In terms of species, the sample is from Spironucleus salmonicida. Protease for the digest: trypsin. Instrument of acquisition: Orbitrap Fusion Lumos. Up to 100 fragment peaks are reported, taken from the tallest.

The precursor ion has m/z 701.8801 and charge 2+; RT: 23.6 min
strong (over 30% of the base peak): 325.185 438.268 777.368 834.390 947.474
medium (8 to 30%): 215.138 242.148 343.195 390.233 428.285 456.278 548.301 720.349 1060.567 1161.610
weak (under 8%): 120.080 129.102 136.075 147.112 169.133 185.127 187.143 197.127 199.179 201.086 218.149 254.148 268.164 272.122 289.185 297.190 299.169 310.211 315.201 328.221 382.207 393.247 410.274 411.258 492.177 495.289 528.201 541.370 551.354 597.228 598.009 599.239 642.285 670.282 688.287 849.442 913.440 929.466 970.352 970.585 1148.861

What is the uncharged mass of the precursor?
The expression (m/z − 1.00728) × 2 evaluates to 1401.746 Da.

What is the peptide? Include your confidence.
GAITIIGGGDSATAAK
Chance of being right: 99%
Alternative assignments: none in contention

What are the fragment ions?
147.11 -> y1 +K, 218.15 -> y2 +A, 289.19 -> y3 +A, 390.23 -> y4 +T, 548.30 -> y6 +SA, 720.35 -> y8 +GD, 777.37 -> y9 +G, 834.39 -> y10 +G, 947.47 -> y11 +I, 1060.57 -> y12 +I, 1161.61 -> y13 +T, 242.15 -> b3 +GAI, 343.20 -> b4 +T, 456.28 -> b5 +I, 129.10 -> y1-H2O, 929.47 -> y11-H2O, 325.19 -> b4-H2O, 438.27 -> b5-H2O, 551.35 -> b6-H2O, 315.20 -> a4, 428.29 -> a5, 185.13 -> int. AI, 187.14 -> int. IT-CO, 197.13 -> int. IT-H2O, 215.14 -> int. IT, 310.21 -> int. ITI-H2O, 328.22 -> int. ITI

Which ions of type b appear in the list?
b3, b4 and b5.

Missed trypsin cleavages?
There are none.

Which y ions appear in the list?
y1, y2, y3, y4, y6, y8, y9, y10, y11, y12 and y13.

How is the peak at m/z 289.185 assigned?
The peak at m/z 289.185 belongs to y3, i.e. the last 3 residues (AAK), charge 1+.